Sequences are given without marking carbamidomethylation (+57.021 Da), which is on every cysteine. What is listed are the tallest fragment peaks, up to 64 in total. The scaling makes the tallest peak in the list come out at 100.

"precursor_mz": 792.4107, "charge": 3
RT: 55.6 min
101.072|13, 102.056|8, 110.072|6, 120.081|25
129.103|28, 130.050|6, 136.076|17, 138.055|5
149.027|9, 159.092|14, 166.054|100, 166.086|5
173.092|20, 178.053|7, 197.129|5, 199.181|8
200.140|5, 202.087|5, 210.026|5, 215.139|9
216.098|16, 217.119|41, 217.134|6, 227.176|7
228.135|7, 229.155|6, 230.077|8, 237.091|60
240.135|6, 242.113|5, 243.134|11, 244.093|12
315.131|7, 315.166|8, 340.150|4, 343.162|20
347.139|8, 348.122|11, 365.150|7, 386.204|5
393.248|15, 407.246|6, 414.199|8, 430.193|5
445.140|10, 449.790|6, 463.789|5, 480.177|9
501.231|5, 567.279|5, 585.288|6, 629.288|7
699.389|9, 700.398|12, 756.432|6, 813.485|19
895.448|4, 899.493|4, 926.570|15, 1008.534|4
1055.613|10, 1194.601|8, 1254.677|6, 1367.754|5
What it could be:
  KEKSNLLIEIDNLASQVDQAM(ox) 90%
Modified residues: oxidation on M21
Calculated mass: 2374.2050 Da
Share of listed intensity explained: 51%
Cleavages seen: 9 of 20
Residues whose order the peaks leave open: K1-L6, I10-N12, L13-V17
Peak assignments:
ion	m/z
imm(Q)	101.072
imm(E)	102.056
y1	166.054
y2-CH4SO	173.092
b4-H2O²⁺	228.135
y2	237.091
b2-H2O	240.135
DQA internal	315.131
SNL internal	315.166
IDN internal	343.162
y3-H2O	347.139
y3-NH3	348.122
y3	365.150
NLAS internal	386.204
b7²⁺	407.246
DNLA internal	414.199
SQVD internal	430.193
b8²⁺	463.789
y4	480.177
b12²⁺	699.389
b6	700.398
b7	813.485
b8	926.570
b9	1055.613

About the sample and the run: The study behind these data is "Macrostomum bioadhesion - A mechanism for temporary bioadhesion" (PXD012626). Source organism: Macrostomum lignano. Enzyme: Lys-N. Note that the data were acquired on Q Exactive with HCD fragmentation.